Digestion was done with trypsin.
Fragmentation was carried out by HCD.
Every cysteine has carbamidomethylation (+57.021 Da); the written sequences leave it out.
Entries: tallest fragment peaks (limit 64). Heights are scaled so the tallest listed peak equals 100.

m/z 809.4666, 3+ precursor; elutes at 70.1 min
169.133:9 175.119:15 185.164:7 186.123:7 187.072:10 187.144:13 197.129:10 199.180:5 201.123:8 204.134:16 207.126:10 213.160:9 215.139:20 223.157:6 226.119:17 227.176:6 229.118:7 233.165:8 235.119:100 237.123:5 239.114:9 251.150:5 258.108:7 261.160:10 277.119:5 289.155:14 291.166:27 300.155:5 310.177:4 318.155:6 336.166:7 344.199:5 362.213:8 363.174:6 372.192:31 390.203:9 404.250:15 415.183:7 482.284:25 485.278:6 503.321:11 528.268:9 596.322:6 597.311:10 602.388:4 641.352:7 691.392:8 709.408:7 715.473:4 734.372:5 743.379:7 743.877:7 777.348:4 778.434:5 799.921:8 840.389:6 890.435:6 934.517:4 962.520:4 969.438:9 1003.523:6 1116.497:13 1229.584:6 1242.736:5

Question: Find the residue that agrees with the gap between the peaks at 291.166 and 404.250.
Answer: The difference is 113.084, which corresponds to leucine or isoleucine (L/I), residue mass 113.084.

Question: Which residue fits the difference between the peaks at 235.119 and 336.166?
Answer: Difference 101.047, in line with threonine (T) (residue mass 101.048).

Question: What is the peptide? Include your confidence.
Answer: PHTIFLPQHIDADLILVVLSGK [0.99]

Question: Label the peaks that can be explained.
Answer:
- 235.119: b2
- 291.166: y3
- 204.134: y2
- 404.250: y4
- 503.321: y5
- 207.126: a2
- 799.921: b14(2+)
- 691.392: b6-18
- 709.408: b6
- 336.166: b3
- 186.123: y2-18
- 415.183: internal IDAD
- 743.877: b13(2+) iso1
- 743.379: b13(2+)
- 318.155: b3-18
- 596.322: b5
- 300.155: internal IDA
- 1242.736: y12
- 734.372: b13-18(2+)
- 715.473: y7
- 934.517: b8
- 602.388: y6

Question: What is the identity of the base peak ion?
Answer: mz=235.119; ion=b2; description=the first 2 residues (PH), charge 1+

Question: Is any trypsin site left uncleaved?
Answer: Zero.

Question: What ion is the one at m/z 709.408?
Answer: That peak, m/z 709.408, is b6: the first 6 residues (PHTIFL), charge 1+.